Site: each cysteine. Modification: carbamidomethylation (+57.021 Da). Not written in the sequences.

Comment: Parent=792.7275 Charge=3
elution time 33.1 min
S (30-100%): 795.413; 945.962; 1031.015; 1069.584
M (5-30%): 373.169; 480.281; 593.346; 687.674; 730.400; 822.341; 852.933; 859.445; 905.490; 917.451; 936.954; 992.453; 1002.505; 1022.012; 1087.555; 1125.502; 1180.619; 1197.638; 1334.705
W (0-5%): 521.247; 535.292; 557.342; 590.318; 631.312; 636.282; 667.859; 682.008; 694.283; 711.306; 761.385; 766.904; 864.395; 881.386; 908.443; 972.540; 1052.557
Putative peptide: DSIGLGEDGPTHQPIEHIASFR, high
Mods: none; Calculated mass: 2375.1506 Da; Error: +4.2 ppm; Intensity explained: 86%; Cleavages seen: 15 of 21; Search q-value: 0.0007; Neutral mass: 2375.161 Da; Cleavage: one end was not made by the enzyme
Interpreted peaks:
- y5, 593.346
- y6, 730.400
- y7, 859.445
- y8, 972.540
- y9, 1069.584
- y9²⁺, 535.292
- y10, 1197.638
- y11, 1334.705
- y11²⁺, 667.859
- y13²⁺, 766.904
- y14²⁺, 795.413
- y15²⁺, 852.933
- y16²⁺, 917.451
- y17²⁺, 945.962
- y18²⁺, 1002.505
- y19²⁺, 1031.015
- y20²⁺, 1087.555
- b4, 373.169
- y9-NH3, 1052.557
- y10-NH3, 1180.619
- y10-H2O²⁺, 590.318
- y16-H2O²⁺, 908.443
- y17-H2O²⁺, 936.954
- y19-H2O²⁺, 1022.012

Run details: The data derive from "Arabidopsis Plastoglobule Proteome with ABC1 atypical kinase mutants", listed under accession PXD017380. The analysed material came from Arabidopsis thaliana. The sample: strain: Col-0; time: 2.5 weeks growth; medium: soil, 16 hour photoperiod. The sample was digested using trypsin. The data come from Q Exactive.